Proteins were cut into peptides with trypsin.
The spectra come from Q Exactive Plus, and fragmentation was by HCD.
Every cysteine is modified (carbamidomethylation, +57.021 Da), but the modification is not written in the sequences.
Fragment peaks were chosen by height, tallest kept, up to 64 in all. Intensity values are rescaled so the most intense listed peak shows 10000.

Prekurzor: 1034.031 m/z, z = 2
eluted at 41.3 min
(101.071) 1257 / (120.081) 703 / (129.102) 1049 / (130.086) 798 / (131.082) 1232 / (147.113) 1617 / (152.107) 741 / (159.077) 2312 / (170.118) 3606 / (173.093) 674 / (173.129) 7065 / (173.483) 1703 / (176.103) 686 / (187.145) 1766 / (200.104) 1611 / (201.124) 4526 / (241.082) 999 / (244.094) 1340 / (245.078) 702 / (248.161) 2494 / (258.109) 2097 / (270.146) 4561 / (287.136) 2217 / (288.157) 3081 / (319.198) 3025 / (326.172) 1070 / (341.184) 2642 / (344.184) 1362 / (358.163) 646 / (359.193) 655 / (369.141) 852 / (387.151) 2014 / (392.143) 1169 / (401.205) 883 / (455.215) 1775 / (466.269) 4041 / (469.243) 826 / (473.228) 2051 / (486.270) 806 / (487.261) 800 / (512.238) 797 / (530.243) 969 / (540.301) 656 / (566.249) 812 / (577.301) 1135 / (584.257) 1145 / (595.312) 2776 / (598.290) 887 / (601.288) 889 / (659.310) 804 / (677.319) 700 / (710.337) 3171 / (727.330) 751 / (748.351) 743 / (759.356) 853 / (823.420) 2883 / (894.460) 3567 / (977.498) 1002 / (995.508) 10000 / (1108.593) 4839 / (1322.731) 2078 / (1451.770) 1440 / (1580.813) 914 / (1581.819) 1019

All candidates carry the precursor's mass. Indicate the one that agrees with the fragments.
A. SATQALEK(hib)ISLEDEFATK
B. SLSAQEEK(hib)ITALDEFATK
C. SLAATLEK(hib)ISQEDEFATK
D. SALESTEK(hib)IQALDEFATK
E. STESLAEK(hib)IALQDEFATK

B, SLSAQEEK(hib)ITALDEFATK.

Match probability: 90%
Annotated peaks: imm Q at 101.071, imm F at 120.081, y_1-H2O+ at 129.102, y_1-NH3+ at 130.086, int. SA-CO at 131.082, y_1+ at 147.113, int. SA at 159.077, int. TA at 173.093, a_2+ at 173.129, int. AQ at 200.104, b_2+ at 201.124, int. DE at 245.078, y_2+ at 248.161, int. QE at 258.109, b_3-H2O+ at 270.146, int. SAQ at 287.136, b_3+ at 288.157, y_3+ at 319.198, int. EK(hib)-H2O at 326.172, b_4-H2O+ at 341.184, int. EK(hib) at 344.184, int. LDE at 358.163, b_4+ at 359.193, int. QEE-H2O at 369.141, int. QEE at 387.151, int. TALD at 401.205, int. EEK(hib)-H2O at 455.215, y_4+ at 466.269, b_5-H2O+ at 469.243, int. EEK(hib) at 473.228, y_5-H2O+ at 577.301, y_5+ at 595.312, b_6-H2O+ at 598.290, int. QEEK(hib) at 601.288, y_6+ at 710.337, b_7-H2O+ at 727.330, y_7+ at 823.420, y_8+ at 894.460, y_9-H2O+ at 977.498, y_9+ at 995.508, y_10+ at 1108.593, y_11+ at 1322.731, y_12+ at 1451.770, y_13+ at 1580.813, y_13+ 13C at 1581.819